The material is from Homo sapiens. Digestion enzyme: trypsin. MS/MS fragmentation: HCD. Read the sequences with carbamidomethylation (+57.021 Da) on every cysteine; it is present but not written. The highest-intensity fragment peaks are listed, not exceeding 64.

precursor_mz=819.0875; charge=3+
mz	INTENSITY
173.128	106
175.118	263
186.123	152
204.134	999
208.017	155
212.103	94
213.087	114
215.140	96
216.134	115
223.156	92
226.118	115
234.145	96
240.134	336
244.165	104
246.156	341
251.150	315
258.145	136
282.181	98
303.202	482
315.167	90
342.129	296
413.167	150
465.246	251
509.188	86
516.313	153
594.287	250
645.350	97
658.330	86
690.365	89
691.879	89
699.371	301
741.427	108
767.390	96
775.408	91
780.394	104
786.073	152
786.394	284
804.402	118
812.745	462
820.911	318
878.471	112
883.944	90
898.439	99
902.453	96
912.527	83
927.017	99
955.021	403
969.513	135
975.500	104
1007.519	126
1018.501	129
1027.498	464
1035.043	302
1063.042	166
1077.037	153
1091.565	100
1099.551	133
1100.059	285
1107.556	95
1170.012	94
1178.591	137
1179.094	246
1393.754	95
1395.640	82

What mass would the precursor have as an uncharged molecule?
Subtract 1.00728 from the m/z and multiply the result by 3: 2454.241 Da.

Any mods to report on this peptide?
No, none to report.

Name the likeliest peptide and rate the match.
VGTECGNQKVRAWGPGLEGGVVGK
Confidence in the match: confident

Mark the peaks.
y2-H2O 186.123, y2 204.134, GPG internal 212.103, b3-H2O 240.134, b3 258.145, y3 303.202, y6 516.313, y7 645.350, y14^2 691.879, y19^2 955.021, b20-H2O^2 1018.501, b20^2 1027.498, y20^2 1035.043, b21^2 1077.037, y21^2 1099.551, y21^2 M+1 1100.059, y23^2 1178.591, y23^2 M+1 1179.094

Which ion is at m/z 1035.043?
That peak, m/z 1035.043, is y20^2: the last 20 residues (CGNQKVRAWGPGLEGGVVGK), charge 2+.

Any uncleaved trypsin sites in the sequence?
2; cleavage was missed after K9 and R11.

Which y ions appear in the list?
y2, y3, y6, y7, y14, y19, y20, y21 and y23.

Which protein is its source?
Filamin-A (FLNA, P21333), residues 570 to 593.